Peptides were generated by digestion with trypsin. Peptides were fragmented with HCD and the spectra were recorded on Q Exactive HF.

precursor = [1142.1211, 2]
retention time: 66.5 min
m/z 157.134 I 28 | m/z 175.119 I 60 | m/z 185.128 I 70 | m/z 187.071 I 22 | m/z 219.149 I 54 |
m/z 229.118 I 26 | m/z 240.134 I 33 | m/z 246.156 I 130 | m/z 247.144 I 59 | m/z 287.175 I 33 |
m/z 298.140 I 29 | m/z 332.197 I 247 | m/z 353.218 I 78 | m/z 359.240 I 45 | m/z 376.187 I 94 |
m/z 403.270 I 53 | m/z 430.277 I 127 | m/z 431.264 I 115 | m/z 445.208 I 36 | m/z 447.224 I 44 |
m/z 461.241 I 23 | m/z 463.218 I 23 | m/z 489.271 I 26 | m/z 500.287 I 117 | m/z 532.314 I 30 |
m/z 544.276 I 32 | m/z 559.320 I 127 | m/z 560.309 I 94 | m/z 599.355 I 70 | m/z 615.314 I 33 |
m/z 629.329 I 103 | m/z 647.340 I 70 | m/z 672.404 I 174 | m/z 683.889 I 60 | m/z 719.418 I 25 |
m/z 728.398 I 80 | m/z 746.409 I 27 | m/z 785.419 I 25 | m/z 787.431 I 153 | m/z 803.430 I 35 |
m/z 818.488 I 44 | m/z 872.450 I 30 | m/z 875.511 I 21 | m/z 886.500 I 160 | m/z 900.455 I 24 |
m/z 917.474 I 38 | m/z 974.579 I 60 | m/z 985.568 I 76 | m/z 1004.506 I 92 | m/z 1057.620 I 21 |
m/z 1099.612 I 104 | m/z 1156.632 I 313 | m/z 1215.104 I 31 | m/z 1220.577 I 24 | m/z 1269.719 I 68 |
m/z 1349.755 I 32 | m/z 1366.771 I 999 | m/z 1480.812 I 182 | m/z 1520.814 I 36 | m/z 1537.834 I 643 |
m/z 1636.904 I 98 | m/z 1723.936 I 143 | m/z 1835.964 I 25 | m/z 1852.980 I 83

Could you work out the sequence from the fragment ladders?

In neutral form, the 2+ precursor at m/z 1142.1211 has a mass of 2282.228 Da.

y series | from C-terminus | start H2O + H+ (19.018):
y1 175.119: +156.101 = R
y2 246.156: +71.037 = A
y3 359.240: +113.084 = L/I
y4 430.277: +71.037 = A
y5 559.320: +129.043 = E
y6 672.404: +113.084 = L/I
y7 787.431: +115.027 = D
y8 886.500: +99.069 = V
y9 985.568: +99.068 = V
y10 1099.612: +114.044 = N
y11 1156.632: +57.020 = G
y12 1269.719: +113.087 = L/I
y13 1366.771: +97.052 = P
y14 1480.812: +114.041 = N
y15 1537.834: +57.022 = G
y16 1636.904: +99.070 = V
y17 1723.936: +87.032 = S
y18 1852.980: +129.044 = E
Last y ion to MH+: 430.25 = unidentified residues

The b series goes from the N-terminus, and its starting value is a proton (1.007):
b2 185.128: +184.121 = a gap, perhaps A + L/I
b3 332.197: +147.069 = F
b4 431.264: +99.067 = V
b5 560.309: +129.045 = E
b6 647.340: +87.031 = S
b7 746.409: +99.069 = V
b8 803.430: +57.021 = G
b9 917.474: +114.044 = N

Putting the steps together: <gap 184.121>FVESVGNPLGNVVDLEALAR. This is not a full sequence. L is written for L/I.

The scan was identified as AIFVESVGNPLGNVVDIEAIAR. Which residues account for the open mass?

184.121 = AI (calculated 184.121)
Peptide mass: 2282.227 Da (calculated).

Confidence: secure
Explained peaks: 157.134: a(2)+ | 175.119: y(1)+ | 185.128: b(2)+ | 219.149: int. FV-CO | 229.118: int. VE | 246.156: y(2)+ | 247.144: int. FV | 332.197: b(3)+ | 359.240: y(3)+ | 376.187: int. FVE | 403.270: a(4)+ | 430.277: y(4)+ | 431.264: b(4)+ | 463.218: int. FVES | 489.271: int. IFVE | 532.314: a(5)+ | 559.320: y(5)+ | 560.309: b(5)+ | 629.329: b(6)-H2O+ | 647.340: b(6)+ | 672.404: y(6)+ | 683.889: y(13)++ | 728.398: b(7)-H2O+ | 746.409: b(7)+ | 785.419: b(8)-H2O+ | 787.431: y(7)+ | 803.430: b(8)+ | 886.500: y(8)+ | 900.455: b(9)-NH3+ | 917.474: b(9)+ | 985.568: y(9)+ | 1099.612: y(10)+ | 1156.632: y(11)+ | 1269.719: y(12)+ | 1349.755: y(13)-NH3+ | 1366.771: y(13)+ | 1480.812: y(14)+ | 1520.814: y(15)-NH3+ | 1537.834: y(15)+ | 1636.904: y(16)+ | 1723.936: y(17)+ | 1835.964: b(18)-H2O+ | 1852.980: y(18)+